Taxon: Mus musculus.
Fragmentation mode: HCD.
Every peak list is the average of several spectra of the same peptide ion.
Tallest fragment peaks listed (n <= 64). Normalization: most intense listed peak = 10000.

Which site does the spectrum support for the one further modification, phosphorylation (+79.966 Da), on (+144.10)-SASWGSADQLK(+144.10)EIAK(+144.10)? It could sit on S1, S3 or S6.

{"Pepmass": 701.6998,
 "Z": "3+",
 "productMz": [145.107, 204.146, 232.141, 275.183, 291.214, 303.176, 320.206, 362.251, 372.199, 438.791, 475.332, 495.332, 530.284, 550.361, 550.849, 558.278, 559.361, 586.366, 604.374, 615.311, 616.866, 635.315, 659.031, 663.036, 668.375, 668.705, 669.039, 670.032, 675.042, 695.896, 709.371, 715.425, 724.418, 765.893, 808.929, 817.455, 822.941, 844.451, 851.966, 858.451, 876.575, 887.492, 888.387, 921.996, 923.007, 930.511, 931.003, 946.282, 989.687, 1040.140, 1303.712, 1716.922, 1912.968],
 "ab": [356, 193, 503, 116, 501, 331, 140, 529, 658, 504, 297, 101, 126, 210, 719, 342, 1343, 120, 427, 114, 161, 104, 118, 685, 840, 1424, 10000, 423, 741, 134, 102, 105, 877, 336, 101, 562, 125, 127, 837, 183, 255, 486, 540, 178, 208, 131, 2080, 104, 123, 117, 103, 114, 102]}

A fit to b1+ at 232.141 and b2+ at 303.176 is obtained with S3 and not with S1. Agreement with y10++ at 695.896, y11++ at 724.418 and y12++ at 817.455 is found for S3 but not for S6. The modification lies on S3, hence (+144.10)-SAS(+79.97)WGSADQLK(+144.10)EIAK(+144.10).

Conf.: high, 99%
Identified fragments: 291.214 is y1+; 362.251 is y2+; 475.332 is y3+; 604.374 is y4+; 876.575 is y5+; 438.791 is y5++; 495.332 is y6++; 559.361 is y7++; 616.866 is y8++; 695.896 is y10++; 724.418 is y11++; 817.455 is y12++; 232.141 is b1+; 303.176 is b2+; 586.366 is y4-H2O+; 550.361 is y7-H2O++; 550.849 is y7-NH3++; 715.425 is y11-H2O++; 808.929 is y12-NH3++; 851.966 is y13-H3PO4++; 887.492 is y14-H3PO4++; 372.199 is b3-H3PO4+; 558.278 is b4-H3PO4+; 615.311 is b5-H3PO4+; 888.387 is b8-H3PO4+; 765.893 is b12-H3PO4++; 204.146 is a1+; 275.183 is a2+; 669.039 is precursor-H3PO4+++; 145.107 is whole tag